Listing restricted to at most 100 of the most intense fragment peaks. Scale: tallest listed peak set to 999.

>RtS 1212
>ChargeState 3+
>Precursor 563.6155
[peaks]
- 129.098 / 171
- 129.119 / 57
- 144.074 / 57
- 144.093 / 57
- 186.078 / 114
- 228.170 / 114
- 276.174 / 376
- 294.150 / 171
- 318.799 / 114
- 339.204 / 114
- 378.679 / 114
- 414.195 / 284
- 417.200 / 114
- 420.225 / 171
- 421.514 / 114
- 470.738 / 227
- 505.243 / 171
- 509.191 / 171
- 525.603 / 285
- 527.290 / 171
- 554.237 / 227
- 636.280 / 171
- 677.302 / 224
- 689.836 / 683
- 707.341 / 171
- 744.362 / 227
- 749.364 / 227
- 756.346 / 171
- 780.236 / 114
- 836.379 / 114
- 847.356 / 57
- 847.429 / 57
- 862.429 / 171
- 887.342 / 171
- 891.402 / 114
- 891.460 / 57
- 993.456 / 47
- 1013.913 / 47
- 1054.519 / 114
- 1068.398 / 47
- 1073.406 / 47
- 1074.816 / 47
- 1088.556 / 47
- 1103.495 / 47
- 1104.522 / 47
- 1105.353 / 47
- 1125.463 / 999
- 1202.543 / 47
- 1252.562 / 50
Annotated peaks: y12^2 = 689.836, y14^3 = 525.603, b8^2 = 414.195, b9^2 = 470.738, y6 = 749.364, b3-17 = 294.150, y4 = 505.243, b10^2 = 527.290, y5 = 636.280, b13^2 = 707.341, b7 = 756.346, y7 = 862.429, b7^2 = 378.679
Potential peptides:
1. NPVHNGHALLMNDTR - 99%
PTMs: none
Calculated mass: 1687.8213 Da
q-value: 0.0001
Neutral mass: 1687.825 Da

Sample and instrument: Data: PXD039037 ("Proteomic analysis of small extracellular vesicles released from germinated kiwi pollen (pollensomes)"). The specimen is from Actinidia chinensis. Conditions of this sample: material: extracellular vesicles from pollen; treatment: germinated pollen; medium: germination medium (10% sucrose, boric acid, calcium nitrate). The proteins had been digested by trypsin. Run on TripleTOF 6600.